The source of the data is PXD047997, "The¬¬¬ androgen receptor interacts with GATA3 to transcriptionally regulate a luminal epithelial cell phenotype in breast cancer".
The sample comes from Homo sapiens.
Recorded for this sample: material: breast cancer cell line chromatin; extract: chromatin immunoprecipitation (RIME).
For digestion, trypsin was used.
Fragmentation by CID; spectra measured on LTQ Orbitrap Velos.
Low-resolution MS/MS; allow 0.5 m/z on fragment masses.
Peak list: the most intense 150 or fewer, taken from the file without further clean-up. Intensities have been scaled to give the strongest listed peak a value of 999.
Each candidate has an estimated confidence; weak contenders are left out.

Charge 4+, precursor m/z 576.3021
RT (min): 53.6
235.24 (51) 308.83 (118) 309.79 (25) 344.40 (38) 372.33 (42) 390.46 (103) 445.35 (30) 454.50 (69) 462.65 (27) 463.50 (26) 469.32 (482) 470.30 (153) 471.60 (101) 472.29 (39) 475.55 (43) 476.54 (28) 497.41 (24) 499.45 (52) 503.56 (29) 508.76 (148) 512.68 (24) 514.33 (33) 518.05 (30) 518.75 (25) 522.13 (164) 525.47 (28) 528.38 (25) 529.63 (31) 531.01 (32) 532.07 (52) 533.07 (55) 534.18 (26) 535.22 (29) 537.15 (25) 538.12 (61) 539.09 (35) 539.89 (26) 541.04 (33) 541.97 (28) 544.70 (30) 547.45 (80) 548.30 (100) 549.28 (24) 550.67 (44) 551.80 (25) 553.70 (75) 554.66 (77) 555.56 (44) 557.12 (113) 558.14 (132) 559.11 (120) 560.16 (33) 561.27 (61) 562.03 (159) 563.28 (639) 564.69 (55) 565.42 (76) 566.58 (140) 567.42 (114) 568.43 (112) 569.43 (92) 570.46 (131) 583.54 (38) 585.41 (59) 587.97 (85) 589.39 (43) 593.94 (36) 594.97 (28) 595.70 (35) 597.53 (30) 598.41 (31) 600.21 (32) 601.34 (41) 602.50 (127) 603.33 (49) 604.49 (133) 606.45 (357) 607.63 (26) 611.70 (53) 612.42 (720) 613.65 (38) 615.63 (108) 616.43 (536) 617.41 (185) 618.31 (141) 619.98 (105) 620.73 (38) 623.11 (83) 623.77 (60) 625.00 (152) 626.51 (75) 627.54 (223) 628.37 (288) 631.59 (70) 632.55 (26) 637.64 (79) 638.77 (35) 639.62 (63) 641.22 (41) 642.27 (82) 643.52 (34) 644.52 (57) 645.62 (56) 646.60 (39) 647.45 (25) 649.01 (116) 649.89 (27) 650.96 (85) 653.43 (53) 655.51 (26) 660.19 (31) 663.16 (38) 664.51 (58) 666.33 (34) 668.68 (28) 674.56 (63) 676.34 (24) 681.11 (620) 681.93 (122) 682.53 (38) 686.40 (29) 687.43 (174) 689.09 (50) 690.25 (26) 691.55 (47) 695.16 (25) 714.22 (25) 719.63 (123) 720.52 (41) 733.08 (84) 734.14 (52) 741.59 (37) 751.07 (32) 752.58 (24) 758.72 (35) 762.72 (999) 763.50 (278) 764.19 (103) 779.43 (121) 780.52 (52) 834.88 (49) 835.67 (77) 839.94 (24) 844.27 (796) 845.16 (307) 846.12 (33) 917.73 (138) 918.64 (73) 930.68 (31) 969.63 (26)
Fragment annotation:
m/z 762.72: b(13)^2
m/z 844.27: b(14)^2
m/z 612.42: b(15)^3
m/z 563.28: b(14)^3
m/z 681.11: b(12)^2
m/z 616.43: y(5)
m/z 469.32: y(4)
m/z 617.41: y(5) M+1
m/z 470.30: y(4) M+1
m/z 917.73: b(15)^2
m/z 719.63: b(18)^3
m/z 779.43: y(6)
m/z 308.83: y(5)^2
m/z 390.46: y(6)^2
m/z 780.52: y(6) M+1
m/z 686.40: b(6)
Top candidate: LETARDHVLPIDYYFPPQK
Assignment confidence: 0.99
Next best: none found
Modified residues: none
Theoretical neutral mass: 2301.1794 Da
Mass error: -0.0 ppm
Bonds covered: 6 of 18
Protein: Androgen receptor (AR, P10275)
Position in protein: 540-558
Species: Homo sapiens